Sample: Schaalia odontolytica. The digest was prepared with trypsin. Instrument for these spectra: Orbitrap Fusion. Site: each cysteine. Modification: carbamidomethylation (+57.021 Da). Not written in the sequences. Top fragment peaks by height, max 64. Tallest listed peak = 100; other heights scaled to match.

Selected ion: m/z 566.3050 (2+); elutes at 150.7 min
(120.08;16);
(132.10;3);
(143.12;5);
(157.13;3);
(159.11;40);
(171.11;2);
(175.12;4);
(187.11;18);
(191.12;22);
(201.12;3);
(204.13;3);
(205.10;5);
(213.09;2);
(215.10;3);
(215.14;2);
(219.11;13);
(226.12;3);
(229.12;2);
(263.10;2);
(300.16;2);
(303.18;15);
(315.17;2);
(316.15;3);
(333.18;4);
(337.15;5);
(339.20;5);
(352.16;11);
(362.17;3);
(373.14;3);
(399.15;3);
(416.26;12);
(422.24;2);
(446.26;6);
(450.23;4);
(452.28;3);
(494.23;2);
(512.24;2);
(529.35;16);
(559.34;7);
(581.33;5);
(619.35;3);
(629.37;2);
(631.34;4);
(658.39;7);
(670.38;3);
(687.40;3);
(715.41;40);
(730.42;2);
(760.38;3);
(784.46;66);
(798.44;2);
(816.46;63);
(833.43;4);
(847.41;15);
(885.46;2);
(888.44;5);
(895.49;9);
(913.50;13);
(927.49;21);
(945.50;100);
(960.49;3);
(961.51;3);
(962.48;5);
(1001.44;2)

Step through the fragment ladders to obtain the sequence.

The precursor is at m/z 566.3050, its charge is 2+, and its neutral mass is 1130.595 Da.

y ions read from the C-terminal end; the starting point is water plus a proton (19.018):
y2 204.13: +185.11 = a gap (could be G + K, in either order)
y3 333.18: +129.05 = E
y4 446.26: +113.08 = L/I
y5 559.34: +113.08 = L/I
y6 687.40: +128.06 = Q
y7 784.46: +97.06 = P
y8 913.50: +129.04 = E
The gap from the last y ion to the whole peptide (MH+) is 218.10, which corresponds to a gap (could be A + F, in either order)

Putting the steps together: (218.10 Da)EPQLLE(185.11 Da). This is not a full sequence. I and L are not distinguished.

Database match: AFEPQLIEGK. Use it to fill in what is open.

- AF: calculated 218.106, observed 218.10
- GK: calculated 185.116, observed 185.11
Its calculated mass is 1130.597 Da, and the precursor gives 1130.595.

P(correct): 0.99
Annotation: 120.08 [F immonium] | 187.11 [y2-NH3+] | 191.12 [a2+] | 204.13 [y2+] | 219.11 [b2+] | 300.16 [internal-IEG] | 315.17 [y3-H2O+] | 316.15 [y3-NH3+] | 333.18 [y3+] | 339.20 [internal-PQL] | 446.26 [y4+] | 452.28 [internal-PQLI] | 559.34 [y5+] | 581.33 [internal-PQLIE] | 670.38 [y6-NH3+] | 687.40 [y6+] | 784.46 [y7+] | 895.49 [y8-H2O+] | 913.50 [y8+]